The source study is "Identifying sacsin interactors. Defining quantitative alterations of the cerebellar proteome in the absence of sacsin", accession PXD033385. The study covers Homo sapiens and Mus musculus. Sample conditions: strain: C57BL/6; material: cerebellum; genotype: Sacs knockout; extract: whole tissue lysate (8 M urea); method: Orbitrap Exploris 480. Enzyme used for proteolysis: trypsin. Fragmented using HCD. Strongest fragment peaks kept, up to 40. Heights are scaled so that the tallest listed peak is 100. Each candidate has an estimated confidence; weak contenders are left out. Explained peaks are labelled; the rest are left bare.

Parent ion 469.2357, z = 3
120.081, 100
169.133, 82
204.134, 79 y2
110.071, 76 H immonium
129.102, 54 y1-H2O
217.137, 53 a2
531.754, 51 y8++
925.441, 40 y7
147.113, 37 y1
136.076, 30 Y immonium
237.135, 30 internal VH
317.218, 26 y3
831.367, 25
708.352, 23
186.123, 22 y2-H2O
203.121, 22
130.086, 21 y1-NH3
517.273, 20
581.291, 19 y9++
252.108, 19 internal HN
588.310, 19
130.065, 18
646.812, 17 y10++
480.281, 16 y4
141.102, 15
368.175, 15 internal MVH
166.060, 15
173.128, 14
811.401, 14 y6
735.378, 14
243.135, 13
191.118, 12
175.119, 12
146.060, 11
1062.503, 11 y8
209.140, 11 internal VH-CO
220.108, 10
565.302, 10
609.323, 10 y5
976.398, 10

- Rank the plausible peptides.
  LMVHNW[+15.9949]EYLGK
P(correct): 0.90